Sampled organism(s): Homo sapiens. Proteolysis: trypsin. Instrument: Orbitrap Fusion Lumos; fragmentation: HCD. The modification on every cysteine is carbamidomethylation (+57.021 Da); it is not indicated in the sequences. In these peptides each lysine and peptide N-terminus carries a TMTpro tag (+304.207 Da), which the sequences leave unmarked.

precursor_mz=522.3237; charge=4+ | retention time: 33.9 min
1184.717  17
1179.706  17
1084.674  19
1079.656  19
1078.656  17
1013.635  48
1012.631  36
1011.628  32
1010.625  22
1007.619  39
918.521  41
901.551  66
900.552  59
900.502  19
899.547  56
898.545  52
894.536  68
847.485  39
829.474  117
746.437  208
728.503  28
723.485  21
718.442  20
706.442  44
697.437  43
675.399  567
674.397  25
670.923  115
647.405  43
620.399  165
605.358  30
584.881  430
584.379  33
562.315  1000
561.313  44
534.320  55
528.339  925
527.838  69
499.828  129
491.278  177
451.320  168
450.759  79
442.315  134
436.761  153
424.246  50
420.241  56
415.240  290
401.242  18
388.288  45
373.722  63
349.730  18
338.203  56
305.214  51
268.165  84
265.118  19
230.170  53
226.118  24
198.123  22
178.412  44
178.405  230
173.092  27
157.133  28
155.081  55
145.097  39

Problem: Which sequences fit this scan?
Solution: DAALATALGDKK
Estimated confidence: near certain, 99%
Other candidates: none in contention

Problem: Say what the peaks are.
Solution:
451.320  y1
442.315  y2++
499.828  y3++
528.339  y4++
584.881  y5++
620.399  y6++
670.923  y7++
706.442  y8++
420.241  b1
491.278  b2
562.315  b3
675.399  b4
746.437  b5
847.485  b6
918.521  b7
697.437  y8-H2O++
829.474  b6-H2O
534.320  a3
647.405  a4
718.442  a5
145.097  AT-CO internal
155.081  AT-H2O internal
173.092  AT internal
605.358  GDK internal
305.214  whole tag

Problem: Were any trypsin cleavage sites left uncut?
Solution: 1 (after K11).

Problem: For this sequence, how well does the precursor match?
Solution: Expected m/z 522.3227; deviation +2.0 ppm.

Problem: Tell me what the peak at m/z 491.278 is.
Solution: Ion: b2. m/z: 491.278. Corresponds to the first 2 residues (DA), charge 1+.

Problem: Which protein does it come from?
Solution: Lamin-B1 (LMNB1, P20700), residues 146 to 157.